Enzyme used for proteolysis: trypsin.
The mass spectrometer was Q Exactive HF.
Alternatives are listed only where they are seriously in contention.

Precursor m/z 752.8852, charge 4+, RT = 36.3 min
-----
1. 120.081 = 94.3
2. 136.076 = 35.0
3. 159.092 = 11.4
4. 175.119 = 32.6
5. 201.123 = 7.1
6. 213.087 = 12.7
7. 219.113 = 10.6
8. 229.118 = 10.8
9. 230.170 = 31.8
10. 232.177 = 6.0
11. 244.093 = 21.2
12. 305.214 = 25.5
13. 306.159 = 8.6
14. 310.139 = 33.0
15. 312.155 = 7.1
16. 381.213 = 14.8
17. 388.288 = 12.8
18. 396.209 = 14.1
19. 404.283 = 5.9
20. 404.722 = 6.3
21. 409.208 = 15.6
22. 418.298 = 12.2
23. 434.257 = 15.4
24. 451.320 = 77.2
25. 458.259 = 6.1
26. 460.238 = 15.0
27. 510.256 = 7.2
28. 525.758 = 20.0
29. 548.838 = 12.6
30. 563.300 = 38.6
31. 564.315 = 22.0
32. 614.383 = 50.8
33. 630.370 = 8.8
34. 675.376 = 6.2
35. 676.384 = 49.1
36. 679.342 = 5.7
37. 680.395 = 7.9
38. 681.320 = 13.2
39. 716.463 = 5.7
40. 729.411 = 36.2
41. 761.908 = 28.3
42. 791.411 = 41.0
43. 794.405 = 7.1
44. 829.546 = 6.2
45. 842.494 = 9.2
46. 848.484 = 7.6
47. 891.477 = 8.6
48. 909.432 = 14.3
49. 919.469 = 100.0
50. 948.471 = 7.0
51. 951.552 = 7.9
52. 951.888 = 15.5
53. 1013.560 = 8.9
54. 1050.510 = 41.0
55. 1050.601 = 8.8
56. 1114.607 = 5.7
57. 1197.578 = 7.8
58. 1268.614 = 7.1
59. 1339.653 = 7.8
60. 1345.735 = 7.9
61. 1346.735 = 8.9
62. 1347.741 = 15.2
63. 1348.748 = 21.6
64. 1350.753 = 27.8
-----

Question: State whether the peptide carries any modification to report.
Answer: Yes. On the peptide: a TMTpro tag on the N-terminus and a TMTpro tag on K21.

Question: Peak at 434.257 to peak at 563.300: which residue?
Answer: The spacing comes out at 129.043. That corresponds to glutamate (E), residue mass 129.043.

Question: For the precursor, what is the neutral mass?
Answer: Applying (m/z − 1.00728) × 4 yields 3007.512 Da.

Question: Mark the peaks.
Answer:
451.32: y1
614.38: y2
729.41: y3
842.49: y4
1013.56: y6
1114.61: y7
761.91: y11^2+
434.26: b1
563.30: b2
676.38: b3
791.41: b4
919.47: b5
1050.51: b6
1197.58: b7
1268.61: b8
1339.65: b9
891.48: a5
201.12: int VT
213.09: int PD
219.11: int FA
229.12: int ID
244.09: int DQ
310.14: int PPD
312.16: int PDV
409.21: int PPDV
510.26: int PPDVT
120.08: F immonium
136.08: Y immonium
305.21: whole tag

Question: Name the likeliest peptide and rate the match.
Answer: (+304.21)-EEIDQMFAAFPPDVTGNLDYK(+304.21)
Estimated probability: 99%

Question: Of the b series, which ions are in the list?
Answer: b1, b2, b3, b4, b5, b6, b7, b8 and b9.

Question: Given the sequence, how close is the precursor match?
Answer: m/z (calc) = 752.8856; error = -0.6 ppm.

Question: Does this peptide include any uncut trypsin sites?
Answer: Count: 0.